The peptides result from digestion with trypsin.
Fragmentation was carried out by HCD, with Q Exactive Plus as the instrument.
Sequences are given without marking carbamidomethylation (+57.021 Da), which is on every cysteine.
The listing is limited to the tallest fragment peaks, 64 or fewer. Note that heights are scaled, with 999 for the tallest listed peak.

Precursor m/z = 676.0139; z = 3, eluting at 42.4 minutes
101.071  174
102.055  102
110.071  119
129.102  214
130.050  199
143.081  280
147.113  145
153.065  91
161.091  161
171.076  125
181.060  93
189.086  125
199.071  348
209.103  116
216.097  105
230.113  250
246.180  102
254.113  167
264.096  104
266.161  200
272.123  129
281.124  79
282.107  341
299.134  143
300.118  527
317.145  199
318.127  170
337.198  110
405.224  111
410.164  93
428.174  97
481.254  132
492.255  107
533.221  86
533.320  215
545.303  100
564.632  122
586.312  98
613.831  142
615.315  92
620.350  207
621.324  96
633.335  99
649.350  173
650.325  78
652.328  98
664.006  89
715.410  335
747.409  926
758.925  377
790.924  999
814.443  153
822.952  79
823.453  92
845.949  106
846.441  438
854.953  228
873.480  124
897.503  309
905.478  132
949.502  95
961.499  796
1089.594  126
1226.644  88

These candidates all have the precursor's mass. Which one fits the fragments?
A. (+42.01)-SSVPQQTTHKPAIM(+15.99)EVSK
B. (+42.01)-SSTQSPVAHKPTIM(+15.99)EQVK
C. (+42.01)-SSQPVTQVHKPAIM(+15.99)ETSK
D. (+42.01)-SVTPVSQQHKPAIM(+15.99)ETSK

B, (+42.01)-SSTQSPVAHKPTIM(+15.99)EQVK. b and y ion matches: 3 for A, 16 for B, 4 for C and 3 for D.

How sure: firm
Interpreted peaks: 101.071 -> imm. Q | 102.055 -> a1 | 110.071 -> imm. H | 129.102 -> y1-H2O | 130.050 -> b1 | 147.113 -> y1 | 189.086 -> a2 | 199.071 -> b2-H2O | 209.103 -> int AH | 216.097 -> int QS | 230.113 -> int TQ | 246.180 -> y2 | 266.161 -> int HK | 299.134 -> int STQ-H2O | 300.118 -> b3-H2O | 317.145 -> int STQ | 318.127 -> b3 | 337.198 -> int AHK | 405.224 -> int PVAH | 428.174 -> b4-H2O | 481.254 -> y8 2+ | 533.221 -> b5 | 533.320 -> int PVAHK | 545.303 -> y9 2+ | 613.831 -> y10 2+ | 649.350 -> y11 2+ | 715.410 -> y13-CH4SO 2+ | 747.409 -> y13 2+ | 758.925 -> y14-CH4SO 2+ | 790.924 -> y14 2+ | 822.952 -> y15-CH4SO 2+ | 823.453 -> y15-CH4SO 2+ isotope | 845.949 -> y15-H2O 2+ | 846.441 -> y7-H2O | 854.953 -> y15 2+ | 873.480 -> y16-CH4SO 2+ | 897.503 -> y8-CH4SO | 905.478 -> y16 2+ | 961.499 -> y8 | 1089.594 -> y9 | 1226.644 -> y10